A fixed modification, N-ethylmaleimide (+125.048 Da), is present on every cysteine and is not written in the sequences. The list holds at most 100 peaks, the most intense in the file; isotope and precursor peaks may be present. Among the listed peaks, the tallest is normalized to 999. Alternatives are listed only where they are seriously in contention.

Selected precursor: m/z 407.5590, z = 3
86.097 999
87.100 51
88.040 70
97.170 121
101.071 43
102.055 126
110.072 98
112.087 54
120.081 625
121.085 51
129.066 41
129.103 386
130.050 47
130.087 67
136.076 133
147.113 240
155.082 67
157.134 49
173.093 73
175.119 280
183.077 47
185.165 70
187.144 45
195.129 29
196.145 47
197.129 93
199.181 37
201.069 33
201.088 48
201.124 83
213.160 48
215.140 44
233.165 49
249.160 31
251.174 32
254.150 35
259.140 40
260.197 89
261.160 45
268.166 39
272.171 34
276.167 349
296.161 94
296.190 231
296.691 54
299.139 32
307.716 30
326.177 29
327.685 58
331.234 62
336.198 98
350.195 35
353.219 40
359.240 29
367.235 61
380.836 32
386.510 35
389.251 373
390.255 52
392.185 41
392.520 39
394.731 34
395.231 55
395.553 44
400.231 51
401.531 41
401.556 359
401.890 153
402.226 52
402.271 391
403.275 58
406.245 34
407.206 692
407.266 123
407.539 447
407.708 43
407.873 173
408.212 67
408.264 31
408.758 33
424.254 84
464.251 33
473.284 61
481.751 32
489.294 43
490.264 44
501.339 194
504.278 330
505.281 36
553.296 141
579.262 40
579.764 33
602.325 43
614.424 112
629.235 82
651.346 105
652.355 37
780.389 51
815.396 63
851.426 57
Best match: QIKAEFDITR (confidence 99%)
Mods: none | Chemical formula: C54H89N15O17 | Monoisotopic mass: 1219.6561 Da | Mass error: -0.7 ppm | Backbone bonds with an ion: 8 of 9 | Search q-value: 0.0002 | Observed mass: 1219.655 Da | Order not shown by the fragments: Q1-I2
Annotation:
m/z 175.119: y1
m/z 276.167: y2
m/z 389.251: y3
m/z 195.129: y3^2
m/z 504.278: y4
m/z 651.346: y5
m/z 326.177: y5^2
m/z 780.389: y6
m/z 851.426: y7
m/z 490.264: y8^2
m/z 259.140: y2-NH3
m/z 481.751: y8-NH3^2
m/z 353.219: b3-NH3
m/z 424.254: b4-NH3
m/z 553.296: b5-NH3
m/z 350.195: b6-H2O^2
m/z 815.396: b7-NH3
m/z 464.251: b8-H2O^2
m/z 101.071: a1
m/z 401.556: p-H2O^3
m/z 187.144: internal IT-CO
m/z 197.129: internal IT-H2O
m/z 215.140: internal IT
m/z 86.097: imm. L/I
m/z 88.040: imm. D
m/z 102.055: imm. E
m/z 112.087: imm. R-NH3
m/z 120.081: imm. F
m/z 87.100: imm. L/I M+1
m/z 121.085: imm. F M+1
m/z 390.255: y3 M+1
m/z 401.890: p-H2O^3 M+1
m/z 402.226: p-H2O^3 M+2
m/z 505.281: y4 M+1
m/z 652.355: y5 M+1
Looks chimeric with: EALVAALK/2 at m/z 407.76, with y1 147.113, b2 201.088, y2 260.197, y3 331.234, y4 402.271, y5 501.339, y6 614.424

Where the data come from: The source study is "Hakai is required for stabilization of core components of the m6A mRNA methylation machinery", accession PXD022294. The specimen is from Drosophila melanogaster. Experimental condition: strain: S2R+; material: cells; genotype: control knockdown (lacZ dsRNA). The peptides result from digestion with trypsin. Precursors were fragmented using HCD; instrument: Q Exactive Plus.